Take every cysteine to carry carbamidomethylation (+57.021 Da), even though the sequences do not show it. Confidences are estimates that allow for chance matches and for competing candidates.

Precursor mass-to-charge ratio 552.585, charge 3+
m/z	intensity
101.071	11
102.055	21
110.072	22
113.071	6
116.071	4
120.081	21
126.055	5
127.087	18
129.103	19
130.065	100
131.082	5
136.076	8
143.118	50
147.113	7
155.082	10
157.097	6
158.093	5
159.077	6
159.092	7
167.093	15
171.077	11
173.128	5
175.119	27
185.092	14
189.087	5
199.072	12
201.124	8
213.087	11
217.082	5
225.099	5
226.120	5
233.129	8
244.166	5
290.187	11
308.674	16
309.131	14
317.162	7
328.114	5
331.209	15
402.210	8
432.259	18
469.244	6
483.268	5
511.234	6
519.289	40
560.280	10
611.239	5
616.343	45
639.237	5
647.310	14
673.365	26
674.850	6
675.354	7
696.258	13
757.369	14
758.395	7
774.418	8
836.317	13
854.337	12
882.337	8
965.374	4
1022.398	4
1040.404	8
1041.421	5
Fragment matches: 175.119 -> y1 | 331.209 -> y3 | 432.259 -> y4 | 519.289 -> y5 | 616.343 -> y6 | 308.674 -> y6(2+) | 673.365 -> y7 | 774.418 -> y8 | 199.072 -> b2 | 328.114 -> b3 | 639.237 -> b6 | 696.258 -> b7 | 882.337 -> b8 | 1040.404 -> b10 | 158.093 -> y1-NH3 | 965.374 -> b9-H2O | 1022.398 -> b10-H2O | 171.077 -> a2 | 611.239 -> a6 | 101.071 -> imm(Q) | 102.055 -> imm(E) | 110.072 -> imm(H) | 159.092 -> imm(W)
Candidate peptides:
#1 [Gln->pyro-Glu]-QSESSHGWTGPSTGVR (confidence 99%)
Modifications: cyclisation to pyroglutamate on the N-terminus
Elemental formula: C69H102N22O26
Calculated mass: 1654.7336 Da
Source protein: Filaggrin (FLG, P20930)
Species: Homo sapiens
Residues the ladder does not order: Q1-S2, S4-H6, G14-V15

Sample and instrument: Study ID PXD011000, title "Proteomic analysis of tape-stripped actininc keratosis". Sample from Homo sapiens. Sample conditions: material: skin stratum corneum (tape strip); clinical group: actinic keratosis lesion. enzyme=trypsin. Recorded with HCD fragmentation (instrument: Q Exactive).